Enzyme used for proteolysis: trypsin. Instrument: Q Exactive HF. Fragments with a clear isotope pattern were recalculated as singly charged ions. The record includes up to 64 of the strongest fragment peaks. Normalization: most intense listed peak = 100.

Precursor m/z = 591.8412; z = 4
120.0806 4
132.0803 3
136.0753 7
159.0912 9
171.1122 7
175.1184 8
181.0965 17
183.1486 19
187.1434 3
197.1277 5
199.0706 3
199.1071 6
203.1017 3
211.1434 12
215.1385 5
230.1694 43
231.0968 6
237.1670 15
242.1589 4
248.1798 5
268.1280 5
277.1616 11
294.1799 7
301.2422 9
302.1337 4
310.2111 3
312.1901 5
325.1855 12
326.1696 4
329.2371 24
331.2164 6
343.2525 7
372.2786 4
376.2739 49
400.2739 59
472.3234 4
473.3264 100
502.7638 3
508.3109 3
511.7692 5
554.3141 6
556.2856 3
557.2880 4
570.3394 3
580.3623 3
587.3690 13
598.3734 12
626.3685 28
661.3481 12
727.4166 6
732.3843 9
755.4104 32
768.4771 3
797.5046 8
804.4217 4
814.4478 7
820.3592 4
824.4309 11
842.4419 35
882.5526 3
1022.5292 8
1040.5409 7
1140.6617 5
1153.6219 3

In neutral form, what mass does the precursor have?
2363.336 Da, where the mass equals 4 times (m/z − 1.00728).

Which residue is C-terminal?
It is lysine (K).

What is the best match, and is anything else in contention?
{"(+229.16)-VAPEESPTLLTEAPLNPK(+229.16)": "99%"}

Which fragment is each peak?
| m/z | ion |
|---|---|
| 473.3264 | y2 |
| 400.2739 | b2 |
| 376.2739 | y1 |
| 230.1694 | tag ion |
| 842.4419 | b6 |
| 755.4104 | b5 |
| 626.3685 | b4 |
| 329.2371 | b1 |
| 183.1486 | int PL-CO |
| 181.0965 | int PT-H2O |
| 237.1670 | y2(2+) |
| 587.3690 | y3 |
| 325.1855 | int PLN |
| 598.3734 | a4 |
| 211.1434 | int PL |
| 824.4309 | b6-H2O |
| 301.2422 | a1 |
| 797.5046 | y5 |
| 1022.5292 | b8-H2O |
| 814.4478 | a6 |
| 171.1122 | int PT-CO |
| 294.1799 | int PTL-H2O |
| 1040.5409 | b8 |
| 727.4166 | a5 |
| 231.0968 | int TE |
| 199.1071 | int PT |
| 197.1277 | int TL-H2O |
| 312.1901 | int PTL |
| 215.1385 | int TL |
| 372.2786 | a2 |
| 302.1337 | int TEA |
| 570.3394 | y3-NH3 |
| 187.1434 | int TL-CO |
| 203.1017 | int TE-CO |
| 1153.6219 | b9 |

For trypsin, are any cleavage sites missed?
The peptide contains none.

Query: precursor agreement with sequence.
Calculated m/z 591.8411 implies an error of +0.1 ppm.